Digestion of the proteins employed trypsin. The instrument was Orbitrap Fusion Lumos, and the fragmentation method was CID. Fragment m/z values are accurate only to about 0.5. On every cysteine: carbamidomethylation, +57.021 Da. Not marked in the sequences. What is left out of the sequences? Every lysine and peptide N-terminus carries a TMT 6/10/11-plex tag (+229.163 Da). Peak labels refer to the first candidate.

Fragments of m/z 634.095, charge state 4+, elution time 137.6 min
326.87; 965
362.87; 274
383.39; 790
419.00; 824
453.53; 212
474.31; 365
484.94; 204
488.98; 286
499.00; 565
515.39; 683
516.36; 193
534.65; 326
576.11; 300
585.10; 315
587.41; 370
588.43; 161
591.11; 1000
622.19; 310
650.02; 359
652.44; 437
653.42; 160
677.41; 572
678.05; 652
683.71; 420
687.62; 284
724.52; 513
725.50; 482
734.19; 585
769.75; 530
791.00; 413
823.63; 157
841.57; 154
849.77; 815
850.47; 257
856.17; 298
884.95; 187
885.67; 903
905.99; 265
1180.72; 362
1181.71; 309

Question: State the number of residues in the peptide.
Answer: Residues: 21.

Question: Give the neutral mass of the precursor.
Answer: Computed: 2532.351 Da. Method: (m/z − 1.00728) × 4.

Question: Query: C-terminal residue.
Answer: Arginine (R).

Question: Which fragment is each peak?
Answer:
y4	474.31
y5	587.41
y6	724.52
y6²⁺	362.87
y7	823.63
y10	1180.72
y10²⁺	591.11
y12²⁺	683.71
y13²⁺	734.19
y14²⁺	769.75
y15²⁺	849.77
y16²⁺	884.95
b3	515.39
b4	652.44
b4²⁺	326.87
b5²⁺	383.39
b6²⁺	419.00
b7²⁺	499.00
b9²⁺	585.10
b11²⁺	677.41
b14²⁺	856.17
b16³⁺	650.02
b17³⁺	687.62
b3+i	516.36
y5+i	588.43
b4+i	653.42
y10+i	1181.71

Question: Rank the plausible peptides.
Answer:
1) TALHLACATGQPEMVHLLVSR	99%

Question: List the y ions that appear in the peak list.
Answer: y4, y5, y6, y7, y10, y12, y13, y14, y15 and y16.